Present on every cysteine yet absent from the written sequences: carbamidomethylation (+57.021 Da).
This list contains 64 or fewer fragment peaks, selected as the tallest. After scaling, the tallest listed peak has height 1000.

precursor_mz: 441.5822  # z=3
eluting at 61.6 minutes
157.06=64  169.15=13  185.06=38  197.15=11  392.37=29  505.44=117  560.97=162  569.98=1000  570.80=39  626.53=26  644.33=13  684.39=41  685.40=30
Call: AIELLLEHQEK
How sure: 0.90
Modifications: none
Calculated monoisotopic mass: 1321.7242 Da
Backbone bonds with an ion: 4 of 10
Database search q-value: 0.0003
Source protein: Asparagine--tRNA ligase (asnS, Q600N9)
Protein positions: 298-308
Peaks accounted for:
| m/z | ion |
|---|---|
| 157.06 | a2 |
| 185.06 | b2 |
| 392.37 | y6++ |
| 505.44 | y8++ |
| 560.97 | y9-H2O++ |
| 569.98 | y9++ |
| 626.53 | y10++ |

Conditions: The study's record names Mesomycoplasma hyopneumoniae 232 and Mycoplasma feriruminatoris. Conditions of this sample: strain: 232; material: cells; medium: Hayflick medium without glucose with 0.5% sodium pyruvate; time: 48 h growth. Proteins were subjected to digestion with trypsin. Spectra from LTQ Orbitrap Velos, fragmentation method CID. Low-resolution MS/MS; allow 0.5 m/z on fragment masses.